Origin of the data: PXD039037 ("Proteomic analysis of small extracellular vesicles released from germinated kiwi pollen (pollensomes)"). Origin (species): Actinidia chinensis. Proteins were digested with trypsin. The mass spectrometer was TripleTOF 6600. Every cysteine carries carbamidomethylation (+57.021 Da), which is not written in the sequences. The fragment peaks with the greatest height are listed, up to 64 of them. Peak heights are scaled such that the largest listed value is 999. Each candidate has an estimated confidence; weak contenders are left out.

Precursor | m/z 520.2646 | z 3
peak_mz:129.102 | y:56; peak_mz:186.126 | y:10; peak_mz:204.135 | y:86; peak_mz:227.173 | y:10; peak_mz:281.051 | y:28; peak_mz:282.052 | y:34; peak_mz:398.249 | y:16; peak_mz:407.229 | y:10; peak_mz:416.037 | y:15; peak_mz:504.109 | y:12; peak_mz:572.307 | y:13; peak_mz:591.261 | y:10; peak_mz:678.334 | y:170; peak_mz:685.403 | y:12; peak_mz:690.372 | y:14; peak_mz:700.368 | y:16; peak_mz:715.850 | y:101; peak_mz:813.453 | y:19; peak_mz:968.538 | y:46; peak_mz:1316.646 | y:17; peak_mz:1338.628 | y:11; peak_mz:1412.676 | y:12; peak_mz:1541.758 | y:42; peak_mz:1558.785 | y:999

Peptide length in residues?
The peptide is 13 residues long.

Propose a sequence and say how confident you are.
KNSTCPWLRPDGK 0.99

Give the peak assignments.
204.135 = y2 | 685.403 = y6 | 968.538 = y8 | 1316.646 = y11 | 715.850 = y12++ | 591.261 = b5 | 678.334 = b11++ | 1412.676 = b12 | 129.102 = y1-H2O | 186.126 = y2-H2O | 1338.628 = b11-NH3 | 1558.785 = precursor

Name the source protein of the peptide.
S-adenosylmethionine synthase 1 (SAM1, P50301), residues 157 to 169.

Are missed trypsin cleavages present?
1 skipped, after K1.

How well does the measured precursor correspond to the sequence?
The calculated m/z comes out at 520.2647, for an error of -0.1 ppm.

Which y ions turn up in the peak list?
y2, y6, y8, y11 and y12.